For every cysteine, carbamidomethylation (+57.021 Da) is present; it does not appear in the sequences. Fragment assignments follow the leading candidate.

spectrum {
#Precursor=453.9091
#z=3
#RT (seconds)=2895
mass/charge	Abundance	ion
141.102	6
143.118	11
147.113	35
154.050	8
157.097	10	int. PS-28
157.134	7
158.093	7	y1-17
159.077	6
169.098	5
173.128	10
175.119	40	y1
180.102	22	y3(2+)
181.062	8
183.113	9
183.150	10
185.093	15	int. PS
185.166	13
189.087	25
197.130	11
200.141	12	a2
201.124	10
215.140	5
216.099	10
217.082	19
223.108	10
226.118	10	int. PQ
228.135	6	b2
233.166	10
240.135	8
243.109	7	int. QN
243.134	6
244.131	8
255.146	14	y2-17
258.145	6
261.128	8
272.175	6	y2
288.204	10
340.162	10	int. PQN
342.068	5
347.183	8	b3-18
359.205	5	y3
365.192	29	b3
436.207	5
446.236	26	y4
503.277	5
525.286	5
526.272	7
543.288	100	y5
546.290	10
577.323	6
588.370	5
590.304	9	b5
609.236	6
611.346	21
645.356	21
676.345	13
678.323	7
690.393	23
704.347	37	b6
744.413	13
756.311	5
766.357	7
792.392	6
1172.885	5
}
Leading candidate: NIHPQNLPSSPR
P(correct): 99%
Modifications: none
Chemical formula: C58H94N20O18
Calculated monoisotopic mass: 1358.7055 Da
Bond coverage: 9 of 11
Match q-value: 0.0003
Species: Rattus norvegicus
Observed mass: 1358.705 Da

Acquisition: The sample derives from Rattus norvegicus. Sample conditions: strain: Sprague-Dawley; material: liver; treatment: disulfiram; dose: 100 mg/kg body weight; medium: standard diet; time: 12 weeks. Enzyme used for proteolysis: trypsin. Mass spectrometer Q Exactive, fragmentation HCD.